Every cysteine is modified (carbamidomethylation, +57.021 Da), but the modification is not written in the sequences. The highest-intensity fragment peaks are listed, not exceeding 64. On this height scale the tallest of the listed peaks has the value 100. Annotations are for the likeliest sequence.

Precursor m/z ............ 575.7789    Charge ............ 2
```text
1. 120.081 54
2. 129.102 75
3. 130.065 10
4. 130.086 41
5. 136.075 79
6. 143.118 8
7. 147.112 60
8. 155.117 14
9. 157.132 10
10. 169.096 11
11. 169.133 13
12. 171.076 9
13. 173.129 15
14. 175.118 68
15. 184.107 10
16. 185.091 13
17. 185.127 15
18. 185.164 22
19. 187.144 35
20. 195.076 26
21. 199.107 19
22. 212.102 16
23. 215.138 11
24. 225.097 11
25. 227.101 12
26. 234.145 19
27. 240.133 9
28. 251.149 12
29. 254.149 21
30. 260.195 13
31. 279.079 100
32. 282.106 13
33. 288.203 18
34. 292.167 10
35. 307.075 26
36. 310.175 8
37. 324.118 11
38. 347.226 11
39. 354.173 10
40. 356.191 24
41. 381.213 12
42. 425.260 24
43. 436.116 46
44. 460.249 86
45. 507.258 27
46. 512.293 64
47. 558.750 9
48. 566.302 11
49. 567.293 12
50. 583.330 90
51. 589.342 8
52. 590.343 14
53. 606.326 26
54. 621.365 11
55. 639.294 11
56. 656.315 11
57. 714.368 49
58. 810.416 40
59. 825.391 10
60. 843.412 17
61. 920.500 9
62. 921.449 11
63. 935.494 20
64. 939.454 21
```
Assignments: y1 +K 147.112, y2 +L 260.195, y3 +S 347.226, y4 +C 507.258, y5 +V 606.326, y7 +GF 810.416, y8 +E 939.454, b2 +NP 212.102, y1-H2O 129.102, y1-NH3 130.086, y8-H2O 921.449, b2-NH3 195.076, b3-NH3 324.118, a2 184.107, imm. F 120.081
Top candidate: NPEGFVCSLK
Est. probability: 99%
PTMs: only the fixed ones; Molecular formula: C50H79N13O16S; Theoretical neutral mass: 1149.5488 Da; Error: -4.9 ppm; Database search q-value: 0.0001; From protein: Decapping and exoribonuclease protein (Dxo, O70348); Residues: 295-304; Residues whose order the peaks leave open: N1-P2, G4-F5

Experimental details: The sample originates from Mus musculus. Recorded for this sample: material: male germ cells; fraction: fraction 2. Proteins were proteolysed with trypsin. The instrument was Q Exactive HF, and the fragmentation method was HCD.